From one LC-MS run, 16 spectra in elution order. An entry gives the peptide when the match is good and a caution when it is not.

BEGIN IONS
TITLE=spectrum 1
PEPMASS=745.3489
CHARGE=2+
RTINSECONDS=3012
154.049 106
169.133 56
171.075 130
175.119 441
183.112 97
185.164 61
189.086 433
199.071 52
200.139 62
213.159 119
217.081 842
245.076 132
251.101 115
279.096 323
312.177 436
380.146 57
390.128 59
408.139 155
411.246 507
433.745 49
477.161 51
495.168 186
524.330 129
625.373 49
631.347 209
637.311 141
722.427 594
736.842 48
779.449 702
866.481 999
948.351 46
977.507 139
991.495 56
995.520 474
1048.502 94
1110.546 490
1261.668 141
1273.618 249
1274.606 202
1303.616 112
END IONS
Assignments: none
Peptide: unassigned
Measured neutral mass: 1488.683 Da

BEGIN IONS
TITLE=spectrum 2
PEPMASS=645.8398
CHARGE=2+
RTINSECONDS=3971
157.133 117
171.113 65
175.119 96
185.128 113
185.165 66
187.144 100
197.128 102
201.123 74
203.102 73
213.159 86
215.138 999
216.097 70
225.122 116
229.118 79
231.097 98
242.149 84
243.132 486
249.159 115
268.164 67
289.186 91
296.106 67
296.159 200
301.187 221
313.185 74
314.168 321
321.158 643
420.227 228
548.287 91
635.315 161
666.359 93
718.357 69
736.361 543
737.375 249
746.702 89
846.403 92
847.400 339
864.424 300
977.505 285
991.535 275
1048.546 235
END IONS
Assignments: {"y2 +C(pam)K": 321.158, "y3 +V": 420.227, "y4 +Q": 548.287, "y5 +S": 635.315, "y6 +T": 736.361, "y7 +Q": 864.424, "y8 +L": 977.505, "y9 +A": 1048.546, "b2 +EL": 243.132, "b3 +A": 314.168, "y6-H2O": 718.357, "y7-H2O": 846.403, "y7-NH3": 847.400, "b2-H2O": 225.122, "b3-H2O": 296.159, "a2": 215.138, "LA-CO internal": 157.133, "LA internal": 185.128, "SQ internal": 216.097, "LQ internal": 242.149, "ALQ internal": 313.185}
Peptide: ELALQTSQVC(pam)K, likely, 75%
Measured neutral mass: 1289.665 Da

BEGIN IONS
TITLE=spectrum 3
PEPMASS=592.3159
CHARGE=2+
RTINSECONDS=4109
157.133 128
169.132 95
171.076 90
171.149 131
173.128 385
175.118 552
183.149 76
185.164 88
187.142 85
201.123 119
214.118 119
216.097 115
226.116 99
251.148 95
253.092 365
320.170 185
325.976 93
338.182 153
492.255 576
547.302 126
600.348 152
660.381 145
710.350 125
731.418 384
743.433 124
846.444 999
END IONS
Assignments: {"y1 +R": 175.118, "y4 +C(pam)VV": 547.302, "y5 +L": 660.381, "y6 +A": 731.418, "y7 +D": 846.444, "y8^2 +H": 492.255, "b2 +SL": 201.123, "b3 +H": 338.182, "b3-H2O": 320.170, "a2": 173.128, "LH internal": 251.148, "HD internal": 253.092}
Peptide: SLHDALC(pam)VVR, possible, 60%
Measured neutral mass: 1182.617 Da

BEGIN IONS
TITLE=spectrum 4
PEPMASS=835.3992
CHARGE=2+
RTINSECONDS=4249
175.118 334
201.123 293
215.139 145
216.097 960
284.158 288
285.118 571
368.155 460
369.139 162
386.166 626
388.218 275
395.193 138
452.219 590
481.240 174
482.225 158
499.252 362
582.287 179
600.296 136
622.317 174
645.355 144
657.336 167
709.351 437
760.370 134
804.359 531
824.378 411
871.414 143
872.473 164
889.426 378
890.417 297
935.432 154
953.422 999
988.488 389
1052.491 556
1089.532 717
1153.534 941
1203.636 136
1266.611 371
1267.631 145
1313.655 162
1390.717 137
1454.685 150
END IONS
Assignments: {"y3 +M(ox)TK": 395.193, "y4 +G": 452.219, "y6 +GI": 622.317, "y7 +S": 709.351, "y8 +D": 824.378, "y9 +E": 953.422, "y10 +V": 1052.491, "y11 +T": 1153.534, "y12 +L": 1266.611, "y14 +ST": 1454.685, "b2 +TN": 216.097, "y4-CH4SO": 388.218, "y7-CH4SO": 645.355, "y9-CH4SO": 889.426, "y10-CH4SO": 988.488, "y11-CH4SO": 1089.532, "b3-H2O": 285.118, "b4-H2O": 386.166, "b5-H2O": 499.252, "b6-H2O": 600.296, "TV internal": 201.123, "TL internal": 215.139}
Peptide: TNSTLTVEDSGIGM(ox)TK, likely, 75%
Measured neutral mass: 1668.784 Da

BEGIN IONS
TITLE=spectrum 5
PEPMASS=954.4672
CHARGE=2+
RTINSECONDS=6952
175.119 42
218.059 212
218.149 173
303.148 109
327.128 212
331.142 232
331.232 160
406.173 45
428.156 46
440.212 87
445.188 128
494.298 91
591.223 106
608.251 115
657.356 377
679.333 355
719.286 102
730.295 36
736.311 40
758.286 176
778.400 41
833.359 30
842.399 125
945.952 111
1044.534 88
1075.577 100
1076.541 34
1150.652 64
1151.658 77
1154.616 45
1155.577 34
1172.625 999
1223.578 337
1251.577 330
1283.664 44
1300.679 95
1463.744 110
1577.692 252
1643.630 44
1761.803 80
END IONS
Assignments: {"y2 +AK": 218.149, "y3 +L": 331.232, "y7": 679.333, "y8 +V": 778.400, "y11 +PTV": 1075.577, "y12 +P": 1172.625, "y13 +Q": 1300.679, "y14 +Y": 1463.744, "b2 +C(cam)G": 218.059, "b3 +I": 331.142, "b4 +N": 445.188, "b5 +Y": 608.251, "b6 +Q": 736.311, "b7 +P": 833.359, "b15": 1577.692, "b17 +LA": 1761.803, "y12-H2O": 1154.616, "y13-NH3": 1283.664, "b4-NH3": 428.156, "b5-NH3": 591.223, "b6-NH3": 719.286, "a3": 303.148, "precursor-NH3^2": 945.952, "NYQ internal": 406.173, "PPTVV internal": 494.298}
Peptide: C(cam)GINYQPPTVVPGGDLAK plus a sodium ion in place of a proton (+21.982 Da), site not determined, probable, 90%
Measured neutral mass: 1906.920 Da

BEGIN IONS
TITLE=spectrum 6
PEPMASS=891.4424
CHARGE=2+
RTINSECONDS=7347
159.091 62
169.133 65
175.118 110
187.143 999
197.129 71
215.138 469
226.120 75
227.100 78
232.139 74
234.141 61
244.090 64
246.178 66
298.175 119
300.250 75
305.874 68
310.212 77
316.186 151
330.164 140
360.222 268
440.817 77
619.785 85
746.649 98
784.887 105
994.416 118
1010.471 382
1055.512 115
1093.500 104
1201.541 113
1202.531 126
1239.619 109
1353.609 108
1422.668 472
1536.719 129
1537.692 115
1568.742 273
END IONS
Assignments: {"y2 +VK": 246.178, "y3 +N": 360.222, "y9": 1010.471, "y12 +DVE": 1353.609, "b2 +TI": 215.138, "b3 +T": 316.186, "b10": 1093.500, "b13 +TID": 1422.668, "b2-H2O": 197.129, "b3-H2O": 298.175, "a2": 187.143, "EP internal": 227.100, "TLD internal": 330.164}
Peptide: TITLDVEPSDTIDNVK + a sodium ion in place of a proton (+21.982 Da) (site open), probable, 90%
Measured neutral mass: 1780.870 Da

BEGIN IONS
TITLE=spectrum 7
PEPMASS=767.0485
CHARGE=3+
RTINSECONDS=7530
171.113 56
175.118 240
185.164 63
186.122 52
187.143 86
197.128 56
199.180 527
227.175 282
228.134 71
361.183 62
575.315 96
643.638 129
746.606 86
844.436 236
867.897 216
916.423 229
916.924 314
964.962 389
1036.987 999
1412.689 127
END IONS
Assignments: {"y1 +R": 175.118, "y5": 575.315, "y16^2": 867.897, "y17^2 +P": 916.423, "y18^2 +P": 964.962, "y20^2 +GS": 1036.987, "b2 +LI": 227.175, "a2": 199.180, "IG internal": 171.113, "y17^2 iso1": 916.924}
Peptide: LIGSPPGYVGYDQGGQLTEAVR with a sodium ion in place of a proton (+21.982 Da) (unlocalised), possible, 40%
Measured neutral mass: 2298.124 Da

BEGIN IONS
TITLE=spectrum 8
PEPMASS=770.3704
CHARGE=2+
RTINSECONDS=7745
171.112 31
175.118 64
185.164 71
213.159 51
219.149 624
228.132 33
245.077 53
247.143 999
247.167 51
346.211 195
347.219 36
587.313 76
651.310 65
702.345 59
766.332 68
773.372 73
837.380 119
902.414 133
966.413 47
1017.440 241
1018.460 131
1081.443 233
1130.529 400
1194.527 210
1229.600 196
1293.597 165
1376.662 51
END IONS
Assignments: {"y1 +R": 175.118, "y5": 651.310, "y6 +D": 766.332, "y7 +A": 837.380, "y8 +E": 966.413, "y9 +D": 1081.443, "y10 +I": 1194.527, "y11 +V": 1293.597, "y5-CH4SO": 587.313, "y7-CH4SO": 773.372, "y8-CH4SO": 902.414, "y9-CH4SO": 1017.440, "y10-CH4SO": 1130.529, "y11-CH4SO": 1229.600}
Peptide: MLVIDEADEM(ox)LSR with an M+2 precursor, confident, 99%
Modified residues: oxidation on M10; Backbone bonds with an ion: 8 of 12; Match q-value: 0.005; Measured neutral mass: 1538.726 Da (M+2 peak)

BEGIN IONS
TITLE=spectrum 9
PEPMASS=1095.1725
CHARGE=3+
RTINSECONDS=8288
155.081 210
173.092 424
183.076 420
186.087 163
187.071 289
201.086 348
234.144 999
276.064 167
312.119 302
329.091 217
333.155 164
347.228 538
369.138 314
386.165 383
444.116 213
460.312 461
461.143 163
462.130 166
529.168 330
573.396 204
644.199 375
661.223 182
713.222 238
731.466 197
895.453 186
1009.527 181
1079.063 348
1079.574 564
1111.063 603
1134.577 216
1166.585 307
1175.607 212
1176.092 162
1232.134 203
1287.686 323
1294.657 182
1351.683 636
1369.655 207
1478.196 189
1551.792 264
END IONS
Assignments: {"y2 +SK": 234.144, "y3 +I": 347.228, "y4 +L": 460.312, "y5 +L": 573.396, "y7 +GT": 731.466, "y11": 1079.574, "y14 +GGT": 1294.657, "y15 +G": 1351.683, "y17 +SL": 1551.792, "y19^2 +TH": 895.453, "y23^2": 1111.063, "b2 +EA": 201.086, "y15-CH4SO": 1287.686, "y23-CH4SO^2": 1079.063, "y24-NH3^2": 1166.585, "b2-H2O": 183.076, "b3-H2O": 312.119, "b4-H2O": 369.138, "b5-H2O": 529.168, "b6-H2O": 644.199, "a2": 173.092, "QG internal": 186.087, "EG internal": 187.071, "C(cam)D internal": 276.064, "QGF internal": 333.155, "EGC(cam)D internal": 462.130}
Peptide: EAEGC(cam)DC(cam)LQGFQVTHSLGGGTGSGM(ox)GTLLISK, possible, 40%
Measured neutral mass: 3282.496 Da

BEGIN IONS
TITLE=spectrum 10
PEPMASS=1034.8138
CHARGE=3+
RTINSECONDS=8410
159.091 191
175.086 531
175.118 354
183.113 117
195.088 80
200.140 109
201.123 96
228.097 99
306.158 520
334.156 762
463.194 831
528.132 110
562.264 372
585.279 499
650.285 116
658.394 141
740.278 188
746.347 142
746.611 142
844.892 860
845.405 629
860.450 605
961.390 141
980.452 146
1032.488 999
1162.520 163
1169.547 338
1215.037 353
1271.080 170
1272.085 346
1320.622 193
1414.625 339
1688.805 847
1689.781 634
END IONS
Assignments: {"y1 +R": 175.118, "y5": 658.394, "y7 +SD": 860.450, "y9 +GD": 1032.488, "y10 +H": 1169.547, "y10^2": 585.279, "y15": 1688.805, "y15^2": 844.892, "y18^2 +GVD": 980.452, "y23^2": 1271.080, "y24^2 +V": 1320.622, "b2 +FW": 334.156, "b3 +E": 463.194, "b4 +V": 562.264, "b12": 1414.625, "y21-NH3^2": 1162.520, "a2": 306.158, "IS-H2O internal": 183.113, "HG internal": 195.088, "IS internal": 201.123, "imm(W)": 159.091}
Peptide: FWEVISDEHGVDPTGTYHGDSDLQLER, probable, 85%
Modified residues: none; Backbone bonds with an ion: 10 of 26; Measured neutral mass: 3101.420 Da

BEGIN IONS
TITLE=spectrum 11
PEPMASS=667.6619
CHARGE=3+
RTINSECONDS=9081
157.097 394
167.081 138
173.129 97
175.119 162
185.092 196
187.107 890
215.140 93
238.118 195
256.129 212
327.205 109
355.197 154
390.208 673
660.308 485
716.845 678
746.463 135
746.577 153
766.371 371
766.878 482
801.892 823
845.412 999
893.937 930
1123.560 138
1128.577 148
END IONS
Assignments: {"y1 +R": 175.119, "y3 +SQ": 390.208, "y11^2": 660.308, "y12^2 +I": 716.845, "y13^2 +V": 766.371, "y14^2 +A": 801.892, "y15^2 +S": 845.412, "y16^2 +P": 893.937, "a2": 187.107, "PS-CO internal": 157.097, "PS-H2O internal": 167.081, "PS internal": 185.092, "IT internal": 215.140, "PSA-H2O internal": 238.118, "PSA internal": 256.129, "VPSA internal": 355.197, "y13^2 iso1": 766.878}
Peptide: DVPSAVITVPAYFNDSQR + a sodium ion in place of a proton (+21.982 Da) (site open), possible, 40%
Measured neutral mass: 1999.964 Da

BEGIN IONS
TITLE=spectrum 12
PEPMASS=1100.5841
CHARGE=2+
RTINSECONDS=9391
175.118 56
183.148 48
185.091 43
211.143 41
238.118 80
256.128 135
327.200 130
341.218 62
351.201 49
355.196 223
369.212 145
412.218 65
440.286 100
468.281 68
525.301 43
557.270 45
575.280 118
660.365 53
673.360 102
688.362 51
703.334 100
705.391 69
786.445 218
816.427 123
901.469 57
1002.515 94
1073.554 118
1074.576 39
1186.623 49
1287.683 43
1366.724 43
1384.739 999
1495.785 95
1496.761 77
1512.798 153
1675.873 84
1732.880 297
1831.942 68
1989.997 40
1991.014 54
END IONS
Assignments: none
Peptide: unidentified
Measured neutral mass: 2199.154 Da

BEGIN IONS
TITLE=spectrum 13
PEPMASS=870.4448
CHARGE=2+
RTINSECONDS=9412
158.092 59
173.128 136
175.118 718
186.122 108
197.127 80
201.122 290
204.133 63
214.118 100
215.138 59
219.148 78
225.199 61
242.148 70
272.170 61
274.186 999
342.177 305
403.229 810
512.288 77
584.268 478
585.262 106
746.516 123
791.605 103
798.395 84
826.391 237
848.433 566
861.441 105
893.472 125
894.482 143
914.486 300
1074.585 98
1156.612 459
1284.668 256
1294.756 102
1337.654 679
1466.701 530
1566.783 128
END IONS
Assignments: {"y1 +R": 175.118, "y2 +V": 274.186, "y3 +E": 403.229, "y8": 914.486, "y10 +LE": 1156.612, "b2 +TV": 201.122, "b5 +FVD(na)": 584.268, "b7 +LE": 826.391, "b12": 1337.654, "b13 +E": 1466.701, "y1-NH3": 158.092, "a2": 173.128, "a7": 798.395, "precursor-H2O^2": 861.441}
Peptide: TVFVDLEPTVVDEVR with a sodium ion in place of a proton (+21.982 Da) (unlocalised), possible, 40%
Measured neutral mass: 1738.875 Da

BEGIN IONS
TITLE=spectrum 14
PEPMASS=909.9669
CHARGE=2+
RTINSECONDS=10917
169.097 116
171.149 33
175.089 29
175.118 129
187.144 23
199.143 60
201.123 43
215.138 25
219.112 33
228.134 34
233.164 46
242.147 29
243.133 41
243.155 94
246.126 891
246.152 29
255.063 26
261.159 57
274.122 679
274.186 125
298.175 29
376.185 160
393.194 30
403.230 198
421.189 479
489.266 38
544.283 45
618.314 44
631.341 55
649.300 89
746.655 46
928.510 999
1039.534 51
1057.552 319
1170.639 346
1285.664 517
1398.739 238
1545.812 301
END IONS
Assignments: none
Peptide: no confident match
Measured neutral mass: 1817.919 Da

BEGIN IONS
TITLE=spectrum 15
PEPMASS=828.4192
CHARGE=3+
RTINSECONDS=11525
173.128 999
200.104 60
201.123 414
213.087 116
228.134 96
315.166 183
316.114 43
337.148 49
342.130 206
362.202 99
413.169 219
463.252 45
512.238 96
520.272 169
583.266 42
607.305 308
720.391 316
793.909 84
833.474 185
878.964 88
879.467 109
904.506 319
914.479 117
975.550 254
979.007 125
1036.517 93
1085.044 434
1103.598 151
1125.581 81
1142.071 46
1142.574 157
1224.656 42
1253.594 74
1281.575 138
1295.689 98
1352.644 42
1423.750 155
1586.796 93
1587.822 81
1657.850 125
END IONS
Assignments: none
Peptide: unknown
Measured neutral mass: 2482.236 Da

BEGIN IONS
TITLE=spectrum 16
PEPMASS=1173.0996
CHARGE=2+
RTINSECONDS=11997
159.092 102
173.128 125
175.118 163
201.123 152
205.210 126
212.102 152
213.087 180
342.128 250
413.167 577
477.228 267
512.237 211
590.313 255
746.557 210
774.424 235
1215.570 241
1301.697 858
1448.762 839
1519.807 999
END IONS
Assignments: {"y5": 477.228, "y6 +L": 590.313, "y8 +AI": 774.424, "y14": 1301.697, "y15 +F": 1448.762, "y16 +A": 1519.807, "b2 +SI": 201.123, "a2": 173.128, "NP internal": 212.102, "PD internal": 213.087, "PDE internal": 342.128, "PDEA internal": 413.167}
Peptide: SINPDEAVAFGATVQAAILSGADK, probable, 90%
Modified residues: none; Backbone bonds with an ion: 7 of 23; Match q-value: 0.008; Measured neutral mass: 2344.185 Da

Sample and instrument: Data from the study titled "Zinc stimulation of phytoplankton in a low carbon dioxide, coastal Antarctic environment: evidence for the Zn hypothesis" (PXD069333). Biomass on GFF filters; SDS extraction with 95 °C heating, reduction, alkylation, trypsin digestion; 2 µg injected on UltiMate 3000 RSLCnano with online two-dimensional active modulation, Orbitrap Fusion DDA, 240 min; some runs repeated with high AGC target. Conditions of this sample: organism: marine phytoplankton community (marine metagenome); material: seawater particulate biomass on GFF filter; setting: coastal Antarctic surface ocean, shipboard incubation. Enzyme used for proteolysis: trypsin. Recorded on Orbitrap Fusion.